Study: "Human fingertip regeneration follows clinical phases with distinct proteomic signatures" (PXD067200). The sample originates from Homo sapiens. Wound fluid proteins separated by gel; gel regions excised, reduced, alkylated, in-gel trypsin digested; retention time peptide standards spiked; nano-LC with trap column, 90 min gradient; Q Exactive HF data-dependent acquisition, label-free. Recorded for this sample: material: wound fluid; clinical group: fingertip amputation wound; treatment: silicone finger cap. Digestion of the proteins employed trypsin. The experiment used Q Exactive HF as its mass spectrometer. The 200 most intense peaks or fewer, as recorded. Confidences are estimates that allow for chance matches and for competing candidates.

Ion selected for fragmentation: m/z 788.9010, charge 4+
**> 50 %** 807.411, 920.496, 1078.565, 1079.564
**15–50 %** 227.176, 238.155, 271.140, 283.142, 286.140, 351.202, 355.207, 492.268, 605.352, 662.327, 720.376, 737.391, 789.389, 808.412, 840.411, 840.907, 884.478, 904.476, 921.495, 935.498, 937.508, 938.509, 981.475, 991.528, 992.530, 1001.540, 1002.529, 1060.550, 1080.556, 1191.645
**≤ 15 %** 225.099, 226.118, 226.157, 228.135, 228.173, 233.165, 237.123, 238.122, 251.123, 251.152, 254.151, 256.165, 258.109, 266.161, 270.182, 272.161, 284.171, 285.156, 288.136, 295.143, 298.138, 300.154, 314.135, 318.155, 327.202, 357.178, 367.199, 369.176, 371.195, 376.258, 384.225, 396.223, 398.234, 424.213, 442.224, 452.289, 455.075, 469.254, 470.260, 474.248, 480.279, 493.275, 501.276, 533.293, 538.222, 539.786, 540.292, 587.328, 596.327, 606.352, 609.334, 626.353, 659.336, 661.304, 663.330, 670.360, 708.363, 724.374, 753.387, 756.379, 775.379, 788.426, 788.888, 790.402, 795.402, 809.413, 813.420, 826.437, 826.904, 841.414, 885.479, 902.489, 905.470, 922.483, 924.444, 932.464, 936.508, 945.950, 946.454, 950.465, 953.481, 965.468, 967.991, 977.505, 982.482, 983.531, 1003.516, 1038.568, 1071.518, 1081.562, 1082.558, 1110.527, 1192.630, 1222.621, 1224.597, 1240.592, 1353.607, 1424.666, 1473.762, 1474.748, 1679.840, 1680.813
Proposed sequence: K[+27.9949]VADALTNAVAHVDDMPNALSALSDLHAHK
ID confidence: 50%
Other contenders: [+27.9949]-KVADALTNAVAHVDDMPNALSALSDLHAHK (35%)
Too few site-determining ions to place the modification firmly.
Protein: Hemoglobin subunit alpha (HBA1, P69905) | Taxon: Homo sapiens | Measured neutral mass: 3151.575 Da
Fragment annotation (top candidate):
* 284.171 = y2
* 355.207 = y3
* 492.268 = y4
* 605.352 = y5
* 720.376 = y6
* 807.411 = y7
* 920.496 = y8
* 991.528 = y9
* 1078.565 = y10
* 539.786 = y10(2+)
* 1191.645 = y11
* 596.327 = y11(2+)
* 1473.762 = y14
* 737.391 = y14(2+)
* 1071.518 = y20(2+)
* 256.165 = b2
* 327.202 = b3
* 442.224 = b4
* 626.353 = b6
* 840.411 = b16(2+)
* 945.950 = b18(2+)
* 981.475 = b19(2+)
* 266.161 = y2-18
* 238.122 = y4-17(2+)
* 902.489 = y8-18
* 1060.550 = y10-18
* 587.328 = y11-18(2+)
* 238.155 = b2-18
* 424.213 = b4-18
* 708.363 = b14-18(2+)
* 228.173 = a2
* 251.152 = internal LH
* 254.151 = internal ALS-18
* 258.109 = internal ADA
* 272.161 = internal ALS
* 283.142 = internal PNA
* 285.156 = internal NAV
* 286.140 = internal VAD
* 300.154 = internal DAL
* 357.178 = internal VADA
* 371.195 = internal ADAL
* 396.223 = internal PNAL
* 493.275 = y4 iso1
* 540.292 = y10(2+) iso1
* 606.352 = y5 iso1
* 808.412 = y7 iso1
* 809.413 = y7 iso2
* 840.907 = b16(2+) iso1
* 841.414 = b16(2+) iso2
* 921.495 = y8 iso1
* 946.454 = b18(2+) iso1
* 992.530 = y9 iso1
* 1079.564 = y10 iso1